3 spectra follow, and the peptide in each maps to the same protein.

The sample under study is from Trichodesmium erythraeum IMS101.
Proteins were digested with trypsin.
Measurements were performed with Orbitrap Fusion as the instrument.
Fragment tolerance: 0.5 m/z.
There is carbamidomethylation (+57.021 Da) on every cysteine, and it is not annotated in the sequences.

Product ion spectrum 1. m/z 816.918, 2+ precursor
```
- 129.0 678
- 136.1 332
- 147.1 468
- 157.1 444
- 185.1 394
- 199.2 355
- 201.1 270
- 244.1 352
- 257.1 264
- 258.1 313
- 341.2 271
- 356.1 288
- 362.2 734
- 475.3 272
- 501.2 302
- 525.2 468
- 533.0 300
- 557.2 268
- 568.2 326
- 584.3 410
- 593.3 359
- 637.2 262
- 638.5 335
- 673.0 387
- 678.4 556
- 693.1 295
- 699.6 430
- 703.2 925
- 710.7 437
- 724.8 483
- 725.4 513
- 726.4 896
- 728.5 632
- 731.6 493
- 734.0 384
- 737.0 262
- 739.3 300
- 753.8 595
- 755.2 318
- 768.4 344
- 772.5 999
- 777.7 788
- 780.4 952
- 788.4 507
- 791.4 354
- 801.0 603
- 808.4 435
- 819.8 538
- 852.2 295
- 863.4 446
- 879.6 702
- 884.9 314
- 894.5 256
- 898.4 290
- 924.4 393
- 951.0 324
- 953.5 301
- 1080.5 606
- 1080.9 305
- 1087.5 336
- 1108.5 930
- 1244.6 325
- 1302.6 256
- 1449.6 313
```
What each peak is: y1 = 147.1, y3 = 362.2, y4 = 525.2, y8 = 1108.5, y11²⁺ = 724.8, b2 = 185.1, y2-H2O = 257.1, a2 = 157.1, a4 = 341.2, a8 = 894.5, immonium Y = 136.1
Suggested sequence: ALPSRPWNWYSQK (confidence 0.99)

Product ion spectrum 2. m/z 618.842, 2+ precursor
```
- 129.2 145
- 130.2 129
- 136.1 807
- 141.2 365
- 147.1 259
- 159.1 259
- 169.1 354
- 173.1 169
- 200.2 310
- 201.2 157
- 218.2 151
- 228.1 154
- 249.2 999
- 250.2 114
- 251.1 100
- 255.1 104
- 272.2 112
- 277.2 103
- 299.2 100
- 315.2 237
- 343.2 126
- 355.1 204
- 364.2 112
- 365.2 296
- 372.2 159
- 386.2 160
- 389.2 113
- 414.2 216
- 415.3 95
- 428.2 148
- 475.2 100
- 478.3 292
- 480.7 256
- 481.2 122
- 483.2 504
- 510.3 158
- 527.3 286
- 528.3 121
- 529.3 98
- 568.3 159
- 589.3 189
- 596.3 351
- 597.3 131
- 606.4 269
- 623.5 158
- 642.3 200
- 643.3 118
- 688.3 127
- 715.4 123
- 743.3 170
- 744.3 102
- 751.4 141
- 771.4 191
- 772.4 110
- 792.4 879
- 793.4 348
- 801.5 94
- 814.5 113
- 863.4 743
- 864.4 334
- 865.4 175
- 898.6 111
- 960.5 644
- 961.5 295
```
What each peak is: y1 = 147.1, y2 = 218.2, y3 = 365.2, y4 = 478.3, y5 = 606.4, y6 = 792.4, y7 = 863.4, y8 = 960.5, y8²⁺ = 480.7, b2 = 277.2, y2-H2O = 200.2, y5-NH3 = 589.3, a2 = 249.2, immonium W = 159.1, y6 iso1 = 793.4, y7 iso1 = 864.4, y8 iso1 = 961.5
Suggested sequence: YIPAWQLFAK (confidence 0.99)

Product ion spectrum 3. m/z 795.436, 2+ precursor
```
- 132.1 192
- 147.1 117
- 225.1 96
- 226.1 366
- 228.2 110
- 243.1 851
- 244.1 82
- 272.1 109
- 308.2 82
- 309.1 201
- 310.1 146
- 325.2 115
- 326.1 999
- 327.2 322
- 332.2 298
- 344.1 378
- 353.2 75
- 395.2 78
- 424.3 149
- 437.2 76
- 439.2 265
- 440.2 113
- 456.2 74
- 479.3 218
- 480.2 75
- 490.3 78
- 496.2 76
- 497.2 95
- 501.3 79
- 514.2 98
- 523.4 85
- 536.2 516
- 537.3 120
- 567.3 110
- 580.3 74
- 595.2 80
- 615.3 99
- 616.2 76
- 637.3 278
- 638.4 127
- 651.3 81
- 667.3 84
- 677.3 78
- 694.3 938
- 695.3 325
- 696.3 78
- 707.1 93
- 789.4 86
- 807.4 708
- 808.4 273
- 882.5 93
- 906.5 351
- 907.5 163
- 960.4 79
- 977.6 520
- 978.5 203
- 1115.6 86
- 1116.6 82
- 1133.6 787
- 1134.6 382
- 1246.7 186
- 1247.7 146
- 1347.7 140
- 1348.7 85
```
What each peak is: y1 = 147.1, y3 = 332.2, y4 = 479.3, y5 = 536.2, y6 = 637.3, y7 = 694.3, y8 = 807.4, y9 = 906.5, y10 = 977.6, y12 = 1133.6, y12²⁺ = 567.3, y13 = 1246.7, y14 = 1347.7, b2 = 243.1, b3 = 344.1, b5 = 514.2, y7-NH3 = 677.3, y8-H2O = 789.4, y8-H2O²⁺ = 395.2, y10-NH3 = 960.4, y12-H2O = 1115.6, b2-H2O = 225.1, b2-NH3 = 226.1, b3-H2O = 326.1, b4-H2O = 439.2, b5-H2O = 496.2, b5-NH3 = 497.2, b6-H2O = 595.2, b7-NH3 = 667.3, y4 iso1 = 480.2, y5 iso1 = 537.3, y6 iso1 = 638.4, y7 iso1 = 695.3, y8 iso1 = 808.4, y9 iso1 = 907.5, y10 iso1 = 978.5, y12 iso1 = 1134.6, y13 iso1 = 1247.7, y14 iso1 = 1348.7
Suggested sequence: NQTIGVAVIGTGFGQK (confidence 0.99)

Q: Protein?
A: Oxidoreductase-like (Tery_4205, Q10X17).

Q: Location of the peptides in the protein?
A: NQTIGVAVIGTGFGQK (3-18), YIPAWQLFAK (129-138), ALPSRPWNWYSQK (161-173).

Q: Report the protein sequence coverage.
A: 39 of 371 residues, which is 11%.